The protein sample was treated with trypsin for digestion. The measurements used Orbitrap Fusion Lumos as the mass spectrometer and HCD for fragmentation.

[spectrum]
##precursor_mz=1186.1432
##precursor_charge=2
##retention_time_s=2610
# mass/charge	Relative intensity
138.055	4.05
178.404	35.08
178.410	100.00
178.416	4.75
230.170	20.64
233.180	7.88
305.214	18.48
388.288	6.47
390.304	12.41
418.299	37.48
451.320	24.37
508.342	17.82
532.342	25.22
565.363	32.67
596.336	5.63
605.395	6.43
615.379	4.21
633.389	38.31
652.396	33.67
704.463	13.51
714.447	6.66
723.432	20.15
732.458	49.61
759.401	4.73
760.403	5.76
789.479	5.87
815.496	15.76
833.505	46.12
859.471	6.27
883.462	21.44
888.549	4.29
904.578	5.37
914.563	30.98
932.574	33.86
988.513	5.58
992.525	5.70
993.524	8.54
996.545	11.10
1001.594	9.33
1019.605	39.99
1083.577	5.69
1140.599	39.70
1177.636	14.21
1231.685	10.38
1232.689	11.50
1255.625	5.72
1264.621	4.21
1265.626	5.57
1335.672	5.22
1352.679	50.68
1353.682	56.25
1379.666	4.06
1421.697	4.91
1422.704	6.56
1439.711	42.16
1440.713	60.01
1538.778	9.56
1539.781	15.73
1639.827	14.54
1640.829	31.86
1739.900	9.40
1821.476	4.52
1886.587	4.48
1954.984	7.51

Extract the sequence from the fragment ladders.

In neutral form, the 2+ precursor at m/z 1186.1432 has a mass of 2370.272 Da.

y series, read from the C-terminus, starting from water plus a proton (19.018):
y1 451.320: +432.302 = K(+304.21)
y2 508.342: +57.022 = G
y3 565.363: +57.021 = G
y4 652.396: +87.033 = S
y5 723.432: +71.036 = A
y6 883.462: +160.030 = C(+57.02)
y7 996.545: +113.083 = L/I
y8 1083.577: +87.032 = S
y9 1140.599: +57.022 = G
y10 1255.625: +115.026 = D
y11 1352.679: +97.054 = P
y12 1439.711: +87.032 = S
y13 1538.778: +99.067 = V
y14 1639.827: +101.049 = T
Remaining mass between the last y ion and MH+: 731.45 = residues left unassigned

b series, N-terminal end first, starting from the mass of a proton (1.007):
b1 418.299: +417.292 = L/I with the terminal +304.21
b2 532.342: +114.043 = N
b3 633.389: +101.047 = T
b4 732.458: +99.069 = V
b5 833.505: +101.047 = T
b6 932.574: +99.069 = V
b7 1019.605: +87.031 = S
b9 1231.685: +212.080 = possibly D + P

Assigned peptide [TMTpro]-LNTVTVSPDGSLC[Carbamidomethyl]ASGGK[TMTpro], theoretical mass 2370.271 Da. Caveat: nothing in these steps tells L from I.

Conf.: near certain, 99%
Identified fragments: 305.214 -> cleaved tag, 390.304 -> a1, 418.299 -> b1, 451.320 -> y1, 508.342 -> y2, 532.342 -> b2, 565.363 -> y3, 605.395 -> a3, 615.379 -> b3-H2O, 633.389 -> b3, 652.396 -> y4, 704.463 -> a4, 714.447 -> b4-H2O, 723.432 -> y5, 732.458 -> b4, 815.496 -> b5-H2O, 833.505 -> b5, 883.462 -> y6, 904.578 -> a6, 914.563 -> b6-H2O, 932.574 -> b6, 996.545 -> y7, 1001.594 -> b7-H2O, 1019.605 -> b7, 1083.577 -> y8, 1140.599 -> y9, 1177.636 -> precursor-NH3^2+, 1231.685 -> b9, 1232.689 -> b9 isotope, 1255.625 -> y10, 1352.679 -> y11, 1353.682 -> y11 isotope, 1421.697 -> y12-H2O, 1422.704 -> y12-H2O isotope, 1439.711 -> y12, 1440.713 -> y12 isotope, 1538.778 -> y13, 1539.781 -> y13 isotope, 1639.827 -> y14